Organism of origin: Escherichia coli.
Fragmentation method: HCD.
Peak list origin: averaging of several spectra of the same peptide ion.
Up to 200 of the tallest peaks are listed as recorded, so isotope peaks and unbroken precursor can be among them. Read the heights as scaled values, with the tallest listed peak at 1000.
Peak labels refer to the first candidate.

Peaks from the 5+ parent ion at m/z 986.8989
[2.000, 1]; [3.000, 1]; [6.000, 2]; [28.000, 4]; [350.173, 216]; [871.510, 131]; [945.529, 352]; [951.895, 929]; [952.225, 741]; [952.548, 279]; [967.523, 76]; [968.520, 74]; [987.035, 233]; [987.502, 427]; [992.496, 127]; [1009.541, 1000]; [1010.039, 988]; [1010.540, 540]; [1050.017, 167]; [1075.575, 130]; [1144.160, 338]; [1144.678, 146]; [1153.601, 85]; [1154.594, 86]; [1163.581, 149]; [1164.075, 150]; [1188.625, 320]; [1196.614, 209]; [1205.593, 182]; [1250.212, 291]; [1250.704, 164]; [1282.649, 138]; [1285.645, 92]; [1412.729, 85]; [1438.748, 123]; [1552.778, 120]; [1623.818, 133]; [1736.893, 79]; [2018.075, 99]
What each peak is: y8 967.523 | y9 +W 1153.601 | y10 +E 1282.649 | y12 +GV 1438.748 | y13 +N 1552.778 | y14 +A 1623.818 | y15 +L 1736.893 | y18 +PAI 2018.075 | y18²⁺ 1009.541 | b14 1412.729 | b19²⁺ 992.496 | b22²⁺ +NVE 1163.581 | b23-NH3²⁺ 1205.593 | y8 isotope 968.520 | y18²⁺ isotope 1010.039 | y18²⁺ 2nd isotope 1010.540 | y9 isotope 1154.594 | b22²⁺ isotope 1164.075
ID: SKPPFPATSGAWGKPTC[+57.0215]VNNVETLC[+57.0215]NVPAILANGVEWYQNISKSK
Confidence: fairly confident, 90%
Molecular formula: C220H341N59O66S2 | Calculated monoisotopic mass: 4929.4582 Da | Backbone bonds with an ion: 11 of 44 | From protein: NADH-quinone oxidoreductase subunit F (nuoF, P31979) | Organism: Escherichia coli